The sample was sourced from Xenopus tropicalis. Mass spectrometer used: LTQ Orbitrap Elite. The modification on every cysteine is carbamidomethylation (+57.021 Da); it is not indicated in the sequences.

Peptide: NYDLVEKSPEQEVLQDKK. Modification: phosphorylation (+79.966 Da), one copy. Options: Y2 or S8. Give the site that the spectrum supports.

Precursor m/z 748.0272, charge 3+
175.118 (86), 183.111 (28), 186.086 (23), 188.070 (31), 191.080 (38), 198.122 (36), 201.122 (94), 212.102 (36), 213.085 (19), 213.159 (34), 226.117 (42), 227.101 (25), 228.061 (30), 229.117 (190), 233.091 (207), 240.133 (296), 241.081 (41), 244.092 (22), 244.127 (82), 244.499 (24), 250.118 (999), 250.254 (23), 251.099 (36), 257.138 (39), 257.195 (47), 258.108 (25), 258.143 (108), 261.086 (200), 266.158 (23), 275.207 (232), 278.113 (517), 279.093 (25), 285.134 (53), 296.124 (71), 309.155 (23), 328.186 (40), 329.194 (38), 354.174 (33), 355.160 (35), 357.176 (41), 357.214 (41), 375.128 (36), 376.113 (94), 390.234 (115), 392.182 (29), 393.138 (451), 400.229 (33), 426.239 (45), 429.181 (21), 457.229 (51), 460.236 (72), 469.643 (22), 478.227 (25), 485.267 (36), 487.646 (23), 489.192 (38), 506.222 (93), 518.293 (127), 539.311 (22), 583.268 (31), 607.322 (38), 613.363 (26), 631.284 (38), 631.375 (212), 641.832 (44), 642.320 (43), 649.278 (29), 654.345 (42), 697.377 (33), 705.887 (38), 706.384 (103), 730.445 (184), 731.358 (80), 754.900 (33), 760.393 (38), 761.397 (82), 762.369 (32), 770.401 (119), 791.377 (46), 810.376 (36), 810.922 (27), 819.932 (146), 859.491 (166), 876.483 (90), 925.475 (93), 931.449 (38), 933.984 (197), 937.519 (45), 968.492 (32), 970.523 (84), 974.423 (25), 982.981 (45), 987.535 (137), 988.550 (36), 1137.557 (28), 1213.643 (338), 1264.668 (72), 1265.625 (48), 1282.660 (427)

Assigned site S8: NYDLVEKS[+79.9663]PEQEVLQDKK. Evidence: b2 at 278.113, b3 at 393.138 and y15++ at 925.475. Fits S8. Does not fit Y2.

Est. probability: 99%
Peak labels:
mz,ion
275.21,y2
390.23,y3
518.29,y4
631.38,y5
730.45,y6
859.49,y7
987.54,y8
1213.64,y10
607.32,y10++
925.48,y15++
982.98,y16++
278.11,b2
393.14,b3
506.22,b4
257.20,y2-H2O
613.36,y5-H2O
357.21,y6-NH3++
970.52,y8-NH3
485.27,y8-H2O++
1282.66,y11-H3PO4
641.83,y11-H3PO4++
705.89,y12-H3PO4++
770.40,y13-H3PO4++
810.38,y13-H2O++
819.93,y14-H3PO4++
876.48,y15-H3PO4++
933.98,y16-H3PO4++
261.09,b2-NH3
375.13,b3-H2O
376.11,b3-NH3
489.19,b4-NH3
931.45,b8-H3PO4
250.12,a2
478.23,a4
201.12,int. DL-CO
213.16,int. LV
227.10,int. PE
229.12,int. DL
240.13,int. EK-H2O
244.09,int. QD
244.13,int. DK
251.10,int. YD-CO
258.11,int. EQ
258.14,int. EK
279.09,int. YD
328.19,int. DLV
355.16,int. PEQ
357.18,int. QEV
392.18,int. YDL
457.23,int. DLVE
583.27,int. PEQEV
988.55,y8 iso1